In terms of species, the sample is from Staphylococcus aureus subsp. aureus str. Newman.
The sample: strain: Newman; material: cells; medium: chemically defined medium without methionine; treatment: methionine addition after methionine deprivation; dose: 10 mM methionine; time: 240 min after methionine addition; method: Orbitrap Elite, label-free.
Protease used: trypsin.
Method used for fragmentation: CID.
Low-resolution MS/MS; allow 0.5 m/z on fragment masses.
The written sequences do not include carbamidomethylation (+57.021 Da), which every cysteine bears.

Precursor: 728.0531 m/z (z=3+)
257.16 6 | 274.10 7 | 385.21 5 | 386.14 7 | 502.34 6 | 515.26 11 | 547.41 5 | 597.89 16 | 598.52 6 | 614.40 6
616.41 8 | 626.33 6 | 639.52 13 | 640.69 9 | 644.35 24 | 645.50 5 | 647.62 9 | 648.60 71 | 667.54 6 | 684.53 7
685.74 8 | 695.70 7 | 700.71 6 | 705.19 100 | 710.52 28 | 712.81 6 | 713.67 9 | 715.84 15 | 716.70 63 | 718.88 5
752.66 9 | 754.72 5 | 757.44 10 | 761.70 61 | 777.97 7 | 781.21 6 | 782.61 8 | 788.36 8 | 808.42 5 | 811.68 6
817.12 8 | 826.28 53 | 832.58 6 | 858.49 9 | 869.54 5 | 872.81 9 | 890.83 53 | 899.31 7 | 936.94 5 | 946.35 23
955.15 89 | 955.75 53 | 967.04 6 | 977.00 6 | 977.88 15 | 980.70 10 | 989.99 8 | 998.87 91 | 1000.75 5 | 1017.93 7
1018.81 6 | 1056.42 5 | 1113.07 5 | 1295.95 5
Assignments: 502.34 y4, 639.52 y5 +H, 752.66 y6 +L, 980.70 y8 +DL, 547.41 y9²⁺ +I, 597.89 y10²⁺ +T, 1295.95 y11 +T, 648.60 y11²⁺, 705.19 y12²⁺ +L, 761.70 y13²⁺ +L, 826.28 y14²⁺ +E, 890.83 y15²⁺ +E, 955.15 y16²⁺ +E, 998.87 y17²⁺ +S, 274.10 b2 +WS, 715.84 b12²⁺, 946.35 y16-H2O²⁺, 385.21 b3-H2O, 869.54 b7-H2O, 989.99 y17-H2O²⁺ or y17-NH3²⁺
Best candidate: WSEEELLTTIDLLHLQNK - 0.99
Elemental formula: C98H156N24O32; Share of listed intensity explained: 59%; Bonds covered: 13 of 17; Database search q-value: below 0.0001; Protein: Uncharacterized protein (NCTC13131_01211, A0A8S1I6G1); Protein positions: 23-40; Neutral mass: 2181.137 Da; Order taken from the database: D11-L12, L15-K18